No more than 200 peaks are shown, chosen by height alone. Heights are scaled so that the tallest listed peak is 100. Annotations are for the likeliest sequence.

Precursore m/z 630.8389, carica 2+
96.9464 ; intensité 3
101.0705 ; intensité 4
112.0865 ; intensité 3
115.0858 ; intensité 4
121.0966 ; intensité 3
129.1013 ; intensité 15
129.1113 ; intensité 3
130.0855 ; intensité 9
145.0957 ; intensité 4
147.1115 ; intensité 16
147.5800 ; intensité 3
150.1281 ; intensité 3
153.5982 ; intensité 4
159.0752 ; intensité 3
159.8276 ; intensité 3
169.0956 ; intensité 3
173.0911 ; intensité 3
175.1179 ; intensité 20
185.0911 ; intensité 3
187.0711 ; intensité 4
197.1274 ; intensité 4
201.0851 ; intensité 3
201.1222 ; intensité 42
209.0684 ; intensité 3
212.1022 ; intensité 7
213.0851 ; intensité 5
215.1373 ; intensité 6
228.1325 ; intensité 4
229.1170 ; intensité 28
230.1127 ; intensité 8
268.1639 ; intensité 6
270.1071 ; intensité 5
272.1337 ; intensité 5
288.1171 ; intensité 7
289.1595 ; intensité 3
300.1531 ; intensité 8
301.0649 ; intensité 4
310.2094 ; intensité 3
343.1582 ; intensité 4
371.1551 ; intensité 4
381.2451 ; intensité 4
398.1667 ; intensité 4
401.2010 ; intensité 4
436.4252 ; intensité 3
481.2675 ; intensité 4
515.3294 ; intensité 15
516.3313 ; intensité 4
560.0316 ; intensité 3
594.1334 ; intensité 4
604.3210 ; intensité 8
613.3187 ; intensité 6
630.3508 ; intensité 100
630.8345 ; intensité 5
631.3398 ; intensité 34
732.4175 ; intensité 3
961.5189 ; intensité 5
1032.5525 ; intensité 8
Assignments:
147.1115 → y1 +K
604.3210 → y5
732.4175 → y6 +K
961.5189 → y8 +TQ
481.2675 → y8^2
1032.5525 → y9 +A
229.1170 → b2 +DL
300.1531 → b3 +A
401.2010 → b4 +T
129.1013 → y1-H2O
130.0855 → y1-NH3
201.1222 → a2
630.8345 → parent^2
101.0705 → imm. Q
Possible sequences:
  DLATQKEQSIK (0.99)
Modified residues: none; Chemical formula: C53H93N15O20; Theoretical neutral mass: 1259.6721 Da; Intensity explained: 33%; Bonds covered: 6 of 10; Protein match: Chaperone protein DnaK (dnaK, A0A0K2GDF1); Position in protein: 485-495; Residues whose order the peaks leave open: D1-L2, E7-I10

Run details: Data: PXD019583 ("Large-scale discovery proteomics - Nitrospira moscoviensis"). The sample was sourced from Nitrospira moscoviensis. Digestion enzyme: trypsin. Instrument = Q Exactive.